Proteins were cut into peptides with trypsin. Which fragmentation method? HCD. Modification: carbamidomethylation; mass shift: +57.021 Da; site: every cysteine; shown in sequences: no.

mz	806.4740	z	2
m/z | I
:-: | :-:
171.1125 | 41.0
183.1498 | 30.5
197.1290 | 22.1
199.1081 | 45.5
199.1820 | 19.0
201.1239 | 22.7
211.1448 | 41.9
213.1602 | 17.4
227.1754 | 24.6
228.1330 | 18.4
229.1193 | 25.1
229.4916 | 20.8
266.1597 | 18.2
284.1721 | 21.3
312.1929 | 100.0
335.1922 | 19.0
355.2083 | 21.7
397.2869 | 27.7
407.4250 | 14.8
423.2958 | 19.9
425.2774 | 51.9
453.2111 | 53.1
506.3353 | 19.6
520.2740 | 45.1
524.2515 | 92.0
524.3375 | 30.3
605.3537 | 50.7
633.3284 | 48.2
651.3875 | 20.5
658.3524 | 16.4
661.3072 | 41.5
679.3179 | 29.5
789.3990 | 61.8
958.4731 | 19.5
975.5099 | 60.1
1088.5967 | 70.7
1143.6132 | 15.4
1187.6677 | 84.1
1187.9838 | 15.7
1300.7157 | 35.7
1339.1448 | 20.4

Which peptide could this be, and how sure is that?
TPLIVLDNIIGQTSK [99%]

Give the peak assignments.
335.1922	y3
520.2740	y5
975.5099	y9
1088.5967	y10
1187.6677	y11
199.1081	b2
312.1929	b3
425.2774	b4
506.3353	b5-H2O
171.1125	a2
183.1498	int PL-CO
199.1820	int LI-CO
201.1239	int LD-CO
211.1448	int PL
213.1602	int IV
227.1754	int LI
228.1330	int NI
229.1193	int LD
423.2958	int PLIV

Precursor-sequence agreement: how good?
Using the theoretical m/z of 806.4694, one obtains an error of +5.7 ppm.

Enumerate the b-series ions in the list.
b2, b3 and b4.

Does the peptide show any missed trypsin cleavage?
None present.